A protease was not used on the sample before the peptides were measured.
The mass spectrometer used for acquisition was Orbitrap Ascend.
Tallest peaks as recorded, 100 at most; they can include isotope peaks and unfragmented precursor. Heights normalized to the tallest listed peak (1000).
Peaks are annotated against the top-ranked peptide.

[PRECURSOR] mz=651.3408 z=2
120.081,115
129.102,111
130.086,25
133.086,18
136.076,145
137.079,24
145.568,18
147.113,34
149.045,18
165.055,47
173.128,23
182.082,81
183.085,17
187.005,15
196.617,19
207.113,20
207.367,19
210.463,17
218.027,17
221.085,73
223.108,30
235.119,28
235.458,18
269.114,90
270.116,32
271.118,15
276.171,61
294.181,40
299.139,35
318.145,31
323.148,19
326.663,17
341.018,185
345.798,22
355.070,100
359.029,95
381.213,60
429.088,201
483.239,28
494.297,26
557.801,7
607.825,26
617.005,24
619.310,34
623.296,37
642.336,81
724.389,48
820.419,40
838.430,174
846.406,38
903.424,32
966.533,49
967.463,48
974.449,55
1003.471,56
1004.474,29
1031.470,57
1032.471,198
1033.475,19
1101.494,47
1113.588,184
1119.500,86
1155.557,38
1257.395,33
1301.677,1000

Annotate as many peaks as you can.
147.113 y1 +K, 294.181 y2 +F, 381.213 y3 +S, 494.297 y4 +I, 724.389 y6 +TE, 838.430 y7 +N, 966.533 y8 +K, 1113.588 y9 +F, 607.825 y10(2+) +T, 1155.557 b10, 129.102 y1-H2O, 130.086 y1-NH3, 276.171 y2-H2O, 820.419 y7-H2O, 318.145 b3-H2O, 642.336 precursor-H2O(2+), 1301.677 precursor, 120.081 F immonium

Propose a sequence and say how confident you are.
{"STFKNTEISFK": "99%"}

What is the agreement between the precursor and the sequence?
The m/z calculates to 651.3404, so the error is +0.6 ppm.